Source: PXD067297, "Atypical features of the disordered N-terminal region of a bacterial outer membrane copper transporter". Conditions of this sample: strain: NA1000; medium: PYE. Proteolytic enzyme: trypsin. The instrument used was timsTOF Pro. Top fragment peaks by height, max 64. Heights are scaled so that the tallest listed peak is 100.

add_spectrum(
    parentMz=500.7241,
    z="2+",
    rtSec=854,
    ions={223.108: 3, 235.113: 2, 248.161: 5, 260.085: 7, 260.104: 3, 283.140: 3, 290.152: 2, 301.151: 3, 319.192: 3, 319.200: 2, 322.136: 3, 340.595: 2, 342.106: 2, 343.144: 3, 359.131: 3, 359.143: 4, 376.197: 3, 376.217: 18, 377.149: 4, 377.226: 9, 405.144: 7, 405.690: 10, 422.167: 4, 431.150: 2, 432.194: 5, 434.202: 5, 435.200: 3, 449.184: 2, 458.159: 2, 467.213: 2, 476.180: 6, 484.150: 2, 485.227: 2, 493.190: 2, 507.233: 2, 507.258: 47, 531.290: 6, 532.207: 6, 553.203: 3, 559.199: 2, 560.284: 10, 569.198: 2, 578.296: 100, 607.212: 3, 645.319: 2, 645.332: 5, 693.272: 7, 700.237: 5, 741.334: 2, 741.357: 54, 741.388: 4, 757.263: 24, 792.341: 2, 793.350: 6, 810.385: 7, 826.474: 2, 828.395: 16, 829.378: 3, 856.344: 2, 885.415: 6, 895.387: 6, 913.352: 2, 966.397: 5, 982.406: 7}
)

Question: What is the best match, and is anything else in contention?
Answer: DGSYAMGATK
Estimated probability: 0.99
Next best: none close

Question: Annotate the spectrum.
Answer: 248.16 (y2); 260.09 (b3); 260.10 (AMG internal); 319.20 (y3); 376.22 (y4); 405.14 (b4-H2O); 405.69 (y8-H2O^2+); 434.20 (y9-H2O^2+); 476.18 (b5-H2O); 507.26 (y5); 560.28 (y6-H2O); 578.30 (y6); 607.21 (b6-H2O); 741.36 (y7); 810.39 (y8-H2O); 828.40 (y8); 885.42 (y9)
Probably co-isolated: SGVGMM(ox)DC(cam)K (2+), giving 301.15 (b4); 422.17 (y3); 432.19 (b5); 757.26 (y6); 913.35 (y8)